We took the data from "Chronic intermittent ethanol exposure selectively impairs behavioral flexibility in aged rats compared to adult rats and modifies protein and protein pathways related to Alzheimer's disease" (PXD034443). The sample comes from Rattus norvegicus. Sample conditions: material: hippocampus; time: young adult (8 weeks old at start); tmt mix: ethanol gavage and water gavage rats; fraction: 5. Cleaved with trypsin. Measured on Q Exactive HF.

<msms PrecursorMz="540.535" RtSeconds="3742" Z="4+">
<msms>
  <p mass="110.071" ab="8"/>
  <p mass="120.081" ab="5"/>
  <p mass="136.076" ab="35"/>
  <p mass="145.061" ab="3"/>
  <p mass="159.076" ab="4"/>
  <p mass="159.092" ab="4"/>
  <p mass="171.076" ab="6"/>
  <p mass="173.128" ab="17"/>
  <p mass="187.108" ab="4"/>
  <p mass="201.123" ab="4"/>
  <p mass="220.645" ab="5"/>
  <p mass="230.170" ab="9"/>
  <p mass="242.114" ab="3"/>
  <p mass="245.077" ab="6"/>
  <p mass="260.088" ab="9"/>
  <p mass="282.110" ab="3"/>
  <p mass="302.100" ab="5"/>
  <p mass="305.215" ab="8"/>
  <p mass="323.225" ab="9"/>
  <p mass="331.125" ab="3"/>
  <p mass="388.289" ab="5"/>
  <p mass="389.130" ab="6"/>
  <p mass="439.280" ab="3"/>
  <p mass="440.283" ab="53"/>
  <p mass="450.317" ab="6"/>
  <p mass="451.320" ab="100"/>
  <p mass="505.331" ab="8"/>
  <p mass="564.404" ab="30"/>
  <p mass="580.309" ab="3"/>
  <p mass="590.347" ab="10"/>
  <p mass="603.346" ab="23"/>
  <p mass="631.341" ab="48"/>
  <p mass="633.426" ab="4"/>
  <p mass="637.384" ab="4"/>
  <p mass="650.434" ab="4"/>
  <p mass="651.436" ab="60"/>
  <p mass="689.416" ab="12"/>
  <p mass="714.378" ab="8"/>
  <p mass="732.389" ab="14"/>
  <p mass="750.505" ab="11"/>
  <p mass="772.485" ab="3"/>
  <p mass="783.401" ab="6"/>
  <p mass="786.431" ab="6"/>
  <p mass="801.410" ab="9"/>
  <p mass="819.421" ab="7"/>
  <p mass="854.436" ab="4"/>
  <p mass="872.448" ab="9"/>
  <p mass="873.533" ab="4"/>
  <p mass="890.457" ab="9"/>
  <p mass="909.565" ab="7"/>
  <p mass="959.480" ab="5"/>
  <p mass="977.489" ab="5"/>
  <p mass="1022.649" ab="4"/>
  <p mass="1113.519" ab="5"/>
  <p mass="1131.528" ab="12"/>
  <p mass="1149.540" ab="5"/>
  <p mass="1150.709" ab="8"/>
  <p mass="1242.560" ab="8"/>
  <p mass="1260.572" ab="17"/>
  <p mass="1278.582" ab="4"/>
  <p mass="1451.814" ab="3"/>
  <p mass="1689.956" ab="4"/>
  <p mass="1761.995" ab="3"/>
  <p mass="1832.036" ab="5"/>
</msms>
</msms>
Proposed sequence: [TMTpro]-YYTSASGDEMVSLK[TMTpro] - high, 99%
Theoretical neutral mass: 2158.1113 Da; Bonds covered: 11 of 13; Order taken from the database: Y1-Y2, G7-D8
Interpreted peaks:
451.320  y(1)
564.404  y(2)
651.436  y(3)
750.505  y(4)
714.378  y(11)(2+)
631.341  b(2)
732.389  b(3)
819.421  b(4)
890.457  b(5)
977.489  b(6)
1149.540  b(8)
1278.582  b(9)
633.426  y(3)-18
801.410  b(4)-18
872.448  b(5)-18
959.480  b(6)-18
1131.528  b(8)-18
1260.572  b(9)-18
440.283  a(1)
603.346  a(2)
145.061  internal-SG
159.076  internal-SA
173.128  internal-SL-28
187.108  internal-VS
201.123  internal-SL
245.077  internal-DE
260.088  internal-SGD
302.100  internal-GDE
331.125  internal-ASGD
389.130  internal-SGDE
136.076  imm Y
305.215  intact tag